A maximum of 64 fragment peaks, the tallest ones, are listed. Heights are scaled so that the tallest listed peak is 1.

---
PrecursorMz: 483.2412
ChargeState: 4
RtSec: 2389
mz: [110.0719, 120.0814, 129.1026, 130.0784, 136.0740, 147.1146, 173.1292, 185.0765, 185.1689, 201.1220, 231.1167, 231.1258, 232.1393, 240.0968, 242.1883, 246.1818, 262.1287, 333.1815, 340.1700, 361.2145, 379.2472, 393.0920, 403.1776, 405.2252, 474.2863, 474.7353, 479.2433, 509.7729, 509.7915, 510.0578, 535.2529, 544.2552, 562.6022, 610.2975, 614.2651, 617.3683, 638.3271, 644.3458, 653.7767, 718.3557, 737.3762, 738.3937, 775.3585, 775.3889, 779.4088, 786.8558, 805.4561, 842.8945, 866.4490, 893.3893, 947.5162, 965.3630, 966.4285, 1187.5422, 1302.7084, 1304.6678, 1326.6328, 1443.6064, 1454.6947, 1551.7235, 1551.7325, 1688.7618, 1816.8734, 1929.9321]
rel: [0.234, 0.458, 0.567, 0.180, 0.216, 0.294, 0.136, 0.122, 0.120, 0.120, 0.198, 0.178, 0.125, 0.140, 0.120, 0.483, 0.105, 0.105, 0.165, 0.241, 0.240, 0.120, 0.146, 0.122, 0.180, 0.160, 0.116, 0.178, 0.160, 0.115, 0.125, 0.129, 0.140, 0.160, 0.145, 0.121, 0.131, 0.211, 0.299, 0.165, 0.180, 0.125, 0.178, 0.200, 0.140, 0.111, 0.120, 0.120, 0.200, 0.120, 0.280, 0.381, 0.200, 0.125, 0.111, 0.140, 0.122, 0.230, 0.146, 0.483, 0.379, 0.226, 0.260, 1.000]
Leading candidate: not identified
Observed mass: 1928.936 Da

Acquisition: Proteolytic enzyme: trypsin. These spectra were measured on Orbitrap Fusion.